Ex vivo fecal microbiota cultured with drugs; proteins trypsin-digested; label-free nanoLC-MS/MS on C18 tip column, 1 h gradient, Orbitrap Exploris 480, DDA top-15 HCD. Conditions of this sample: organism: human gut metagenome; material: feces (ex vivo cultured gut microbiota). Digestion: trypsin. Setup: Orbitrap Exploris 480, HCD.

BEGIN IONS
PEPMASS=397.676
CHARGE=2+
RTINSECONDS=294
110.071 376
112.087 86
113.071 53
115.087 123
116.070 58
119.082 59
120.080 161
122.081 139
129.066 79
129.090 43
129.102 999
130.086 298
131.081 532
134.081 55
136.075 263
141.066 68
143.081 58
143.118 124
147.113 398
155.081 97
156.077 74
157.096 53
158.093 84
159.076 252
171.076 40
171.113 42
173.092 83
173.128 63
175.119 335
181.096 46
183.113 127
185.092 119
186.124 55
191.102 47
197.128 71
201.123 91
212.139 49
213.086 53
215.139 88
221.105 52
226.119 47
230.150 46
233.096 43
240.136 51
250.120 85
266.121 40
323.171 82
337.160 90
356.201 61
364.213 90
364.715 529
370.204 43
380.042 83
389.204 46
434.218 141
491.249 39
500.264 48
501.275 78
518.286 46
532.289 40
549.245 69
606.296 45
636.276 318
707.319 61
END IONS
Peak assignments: 175.119 (y1); 434.218 (y3); 549.245 (y4); 636.276 (y5); 707.319 (y6); 159.076 (b2); 158.093 (y1-NH3); 266.121 (y4-H2O++); 141.066 (b2-H2O); 131.081 (a2); 112.087 (imm. R-NH3)
Putative peptide: SASDQMR - near certain
Chemical formula: C29H51N11O13S
Calculated monoisotopic mass: 793.3389 Da
Intensity explained: 24%
Observed mass: 793.337 Da
Residues the ladder does not order: Q5-M6